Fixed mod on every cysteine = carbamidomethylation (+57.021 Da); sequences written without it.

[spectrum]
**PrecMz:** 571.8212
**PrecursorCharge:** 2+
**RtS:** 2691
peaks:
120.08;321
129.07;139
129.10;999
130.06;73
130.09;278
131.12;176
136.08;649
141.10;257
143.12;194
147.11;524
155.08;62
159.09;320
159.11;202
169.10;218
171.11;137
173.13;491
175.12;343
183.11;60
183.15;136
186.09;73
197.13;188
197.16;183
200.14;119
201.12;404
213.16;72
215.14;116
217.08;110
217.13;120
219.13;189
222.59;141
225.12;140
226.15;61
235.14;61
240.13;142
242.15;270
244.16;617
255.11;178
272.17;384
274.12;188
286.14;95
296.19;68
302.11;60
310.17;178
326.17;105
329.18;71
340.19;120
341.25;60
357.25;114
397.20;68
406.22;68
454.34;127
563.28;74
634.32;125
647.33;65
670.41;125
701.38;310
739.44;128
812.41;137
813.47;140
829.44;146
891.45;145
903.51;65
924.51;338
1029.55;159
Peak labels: y1 (147.11), y2 (244.16), y3 (357.25), y6 (701.38), y7 (829.44), y9 (1029.55), b2 (201.12), y1-H2O (129.10), y1-NH3 (130.09), y2-H2O (226.15), y7-NH3 (812.41), y7-H2O^2 (406.22), y8-H2O (924.51), b2-H2O (183.11), b3-H2O (296.19), a2 (173.13), int. SLQ (329.18)
First choice: LSLQESQLPK
Assignment confidence: 99%
Modifications: none | Formula: C50H87N13O17 | Matched intensity: 39% | Bonds covered: 7 of 9 | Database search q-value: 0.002 | Organism: Mus musculus | Stretches of unproven order: E5-Q7

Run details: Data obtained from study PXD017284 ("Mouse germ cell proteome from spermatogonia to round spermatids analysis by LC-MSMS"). Sample source (organism): Mus musculus. Proteomic profiling of mouse male germ cells isolated at nine sub-stages of spermatogenesis, from spermatogonia through meiosis to round spermatids. Each sample's peptides were split into five high-pH fractions and each fraction was analysed three times. Sample details: material: male germ cells; fraction: fraction 2. Proteins were subjected to digestion with trypsin. For these measurements the instrument was Q Exactive HF and fragmentation was done by HCD.